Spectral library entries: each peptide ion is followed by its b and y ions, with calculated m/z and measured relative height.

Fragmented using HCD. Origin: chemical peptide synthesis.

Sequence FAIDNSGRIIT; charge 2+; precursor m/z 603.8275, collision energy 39
{120.066, 10} y1+
{219.113, 85} b2+
{233.150, 5} y2+
{332.197, 3} b3+
{431.214, 3} b8++
{447.224, 4} b4+
{502.335, 2} y4+
{559.356, 18} y5+
{646.388, 23} y6+
{760.431, 76} y7+
{861.421, 20} b8+
{875.458, 100} y8+
{974.505, 4} b9+
{988.542, 45} y9+
{1059.579, 17} y10+

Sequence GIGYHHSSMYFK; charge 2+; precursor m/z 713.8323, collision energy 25
{147.113, 40} y1+
{294.181, 38} y2+
{391.198, 8} b4+
{457.245, 18} y3+
{485.714, 8} b9++
{518.737, 63} y8++
{528.257, 44} b5+
{567.245, 43} b10++
{600.269, 19} y9++
{628.779, 100} y10++
{640.779, 32} b11++
{665.315, 20} b6+
{675.317, 20} y5+
{685.322, 10} y11++
{762.349, 35} y6+
{899.408, 77} y7+
{970.420, 29} b9+
{1036.467, 41} y8+
{1133.483, 48} b10+
{1199.530, 12} y9+
{1256.552, 22} y10+
{1280.552, 32} b11+

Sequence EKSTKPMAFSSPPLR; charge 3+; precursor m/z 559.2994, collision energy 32
{173.092, 2} b3++
{175.119, 16} y1+
{241.658, 47} y4++
{258.145, 7} b2+
{285.174, 6} y5++
{288.203, 2} y2+
{345.177, 5} b3+
{385.256, 29} y3+
{402.224, 5} y7++
{482.309, 100} y4+
{510.763, 2} b9++
{551.789, 9} y10++
{554.279, 3} b10++
{569.341, 56} y5+
{574.320, 4} b5+
{615.837, 10} y11++
{656.373, 94} y6+
{666.361, 4} y12++
{709.877, 27} y13++
{773.924, 3} y14++
{802.413, 4} b7+
{803.441, 35} y7+
{873.450, 6} b8+
{874.478, 25} y8+
{1005.519, 9} y9+
{1020.518, 3} b9+
{1102.571, 33} y10+

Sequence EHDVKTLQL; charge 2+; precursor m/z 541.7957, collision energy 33
{132.102, 27} y1+
{260.160, 33} y2+
{267.109, 100} b2+
{373.245, 4} y3+
{382.136, 43} b3+
{412.219, 14} b7++
{474.292, 3} y4+
{476.248, 22} b8++
{477.274, 60} y8++
{481.204, 33} b4+
{602.387, 28} y5+
{609.299, 10} b5+
{701.456, 22} y6+
{710.347, 14} b6+
{816.483, 53} y7+
{823.431, 11} b7+
{951.489, 5} b8+

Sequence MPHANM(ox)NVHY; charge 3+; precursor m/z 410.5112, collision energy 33
{182.081, 19} y1+
{183.583, 1} b3++
{276.123, 4} b5++
{319.140, 100} y2+
{349.641, 1} b6++
{366.159, 10} b3+
{418.208, 13} y3+
{437.197, 8} b4+
{501.217, 38} y8++
{532.251, 14} y4+
{549.743, 25} y9++
{551.240, 9} b5+
{679.287, 5} y5+
{793.330, 10} y6+
{812.318, 2} b7+
{864.367, 21} y7+
{1001.426, 4} y8+

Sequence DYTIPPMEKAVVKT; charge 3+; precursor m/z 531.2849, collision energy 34
{120.066, 5} y1+
{248.160, 12} y2+
{279.098, 17} b2+
{323.218, 1} y6++
{347.229, 2} y3+
{380.145, 12} b3+
{446.297, 1} y4+
{453.260, 1} y8++
{501.786, 14} y9++
{517.334, 2} y5+
{550.313, 100} y10++
{606.855, 1} y11++
{645.429, 1} y6+
{774.472, 1} y7+
{905.512, 1} y8+
{1002.565, 5} y9+
{1099.618, 4} y10+

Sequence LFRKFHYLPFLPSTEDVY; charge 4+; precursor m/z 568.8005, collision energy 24
{182.081, 100} y1+
{261.160, 1} b2+
{281.150, 2} y2+
{401.566, 5} b9+++
{450.589, 1} b10+++
{488.283, 3} b11+++
{496.777, 1} b7++
{520.634, 1} b12+++
{549.645, 1} b13+++
{553.319, 9} b8++
{601.845, 2} b9++
{626.342, 1} b15+++
{664.684, 13} b16+++
{675.380, 58} b10++
{697.707, 2} b17+++
{731.922, 98} b11++
{780.448, 3} b12++
{810.352, 14} y7+
{823.964, 7} b13++
{874.488, 3} b14++
{939.009, 3} b15++
{996.523, 51} b16++
{1105.630, 2} b8+
{1462.836, 1} b11+

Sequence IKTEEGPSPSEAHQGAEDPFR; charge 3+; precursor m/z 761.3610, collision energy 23
{175.119, 5} y1+
{242.186, 38} b2+
{343.234, 8} b3+
{419.240, 94} y3+
{460.217, 3} y8++
{472.277, 6} b4+
{528.747, 12} y9++
{534.267, 6} y4+
{564.265, 15} y10++
{578.280, 1} b11++
{601.319, 17} b5+
{613.799, 1} b12++
{628.786, 1} y11++
{658.341, 9} b6+
{663.310, 4} y5+
{672.302, 2} y12++
{682.328, 17} b13++
{720.829, 21} y13++
{734.347, 5} y6+
{746.357, 33} b14++
{764.345, 2} y14++
{774.868, 2} b15++
{791.368, 31} y7+
{810.387, 5} b16++
{812.871, 31} y15++
{841.382, 65} y16++
{874.908, 6} b17++
{905.903, 24} y17++
{919.427, 16} y8+
{932.421, 73} b18++
{970.424, 19} y18++
{1020.948, 100} y19++
{1054.482, 1} b20++
{1056.486, 6} y9+
{1084.996, 1} y20++
{1127.523, 3} y10+
{1155.553, 6} b11+
{1226.590, 6} b12+
{1363.649, 3} b13+
{1440.650, 2} y13+